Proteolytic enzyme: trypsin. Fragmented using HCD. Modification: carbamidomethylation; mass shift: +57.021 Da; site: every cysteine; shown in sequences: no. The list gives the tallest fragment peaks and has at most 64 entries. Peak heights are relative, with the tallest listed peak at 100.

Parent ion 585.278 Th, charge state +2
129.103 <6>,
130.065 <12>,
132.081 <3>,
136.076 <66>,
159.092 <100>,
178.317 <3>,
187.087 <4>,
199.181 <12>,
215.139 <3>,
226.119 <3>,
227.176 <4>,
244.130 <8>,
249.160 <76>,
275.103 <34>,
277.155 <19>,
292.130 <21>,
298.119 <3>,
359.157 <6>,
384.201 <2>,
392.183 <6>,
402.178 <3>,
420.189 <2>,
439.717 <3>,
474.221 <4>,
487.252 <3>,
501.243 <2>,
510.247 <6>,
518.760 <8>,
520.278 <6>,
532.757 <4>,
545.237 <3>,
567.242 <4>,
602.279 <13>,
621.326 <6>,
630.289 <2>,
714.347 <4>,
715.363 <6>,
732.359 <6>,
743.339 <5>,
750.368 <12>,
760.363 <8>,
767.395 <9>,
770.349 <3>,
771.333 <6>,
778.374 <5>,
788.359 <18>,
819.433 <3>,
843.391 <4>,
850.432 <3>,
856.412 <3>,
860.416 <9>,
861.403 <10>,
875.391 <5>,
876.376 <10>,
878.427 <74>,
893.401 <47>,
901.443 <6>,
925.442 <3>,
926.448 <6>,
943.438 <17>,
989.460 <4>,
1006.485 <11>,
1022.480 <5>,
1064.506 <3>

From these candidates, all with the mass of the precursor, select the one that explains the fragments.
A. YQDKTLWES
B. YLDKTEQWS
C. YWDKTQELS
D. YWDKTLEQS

YLDKTEQWS, option B. Count of matched b and y ions: 6 for A, 14 for B, 3 for C and 3 for D.

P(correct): 99%
Fragment assignments: 159.092 W immonium; 249.160 a2; 878.427 b7; 136.076 Y immonium; 893.401 y7; 292.130 y2; 277.155 b2; 750.368 b6; 1006.485 y8; 861.403 b7-NH3; 876.376 y7-NH3; 860.416 b7-H2O; 760.363 y6-H2O; 244.130 internal-DK; 392.183 b3; 621.326 b5; 359.157 internal-TEQ; 732.359 b6-H2O; 520.278 b4; 778.374 y6; 875.391 y7-H2O; 989.460 y8-NH3; 532.757 b8++; 474.221 internal-DKTE; 402.178 y3-H2O; 1064.506 b8; 439.717 b7++; 850.432 a7; 545.237 internal-TEQW; 487.252 internal-KTEQ; 420.189 y3